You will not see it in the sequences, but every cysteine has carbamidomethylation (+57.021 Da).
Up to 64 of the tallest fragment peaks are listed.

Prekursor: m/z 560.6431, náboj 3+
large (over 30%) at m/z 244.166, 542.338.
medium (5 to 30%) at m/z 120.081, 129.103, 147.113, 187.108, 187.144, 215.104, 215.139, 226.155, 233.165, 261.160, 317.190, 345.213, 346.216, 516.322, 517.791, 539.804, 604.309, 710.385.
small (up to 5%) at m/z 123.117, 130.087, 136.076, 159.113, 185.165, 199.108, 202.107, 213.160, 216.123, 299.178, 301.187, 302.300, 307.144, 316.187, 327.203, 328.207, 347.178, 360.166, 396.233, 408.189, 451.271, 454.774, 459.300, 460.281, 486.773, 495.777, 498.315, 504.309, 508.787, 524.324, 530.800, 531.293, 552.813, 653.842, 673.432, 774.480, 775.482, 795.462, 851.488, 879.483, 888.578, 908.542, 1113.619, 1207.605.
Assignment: FLLVSAGDRVTITCK 0.90
Mods: only the fixed ones; Share of listed intensity explained: 28%; Precursor neutral mass: 1678.907 Da; Residues the ladder does not order: F1-L2, S5-I12
Fragment assignments:
* 120.081 = immonium F
* 129.103 = y(1)-H2O
* 130.087 = y(1)-NH3
* 147.113 = y(1)
* 233.165 = a(2)
* 261.160 = b(2)
* 307.144 = y(2)
* 316.187 = int TIT
* 408.189 = y(3)
* 542.338 = b(5)-H2O
* 604.309 = y(11)^2
* 653.842 = y(12)^2
* 710.385 = y(13)^2
* 1207.605 = y(11)

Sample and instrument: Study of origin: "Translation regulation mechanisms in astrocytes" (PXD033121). Organism of origin: Mus musculus. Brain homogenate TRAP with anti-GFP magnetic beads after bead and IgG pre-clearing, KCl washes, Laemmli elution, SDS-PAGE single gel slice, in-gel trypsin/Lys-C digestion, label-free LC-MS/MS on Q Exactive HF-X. Proteolytic enzyme: trypsin. Fragmentation mode: HCD.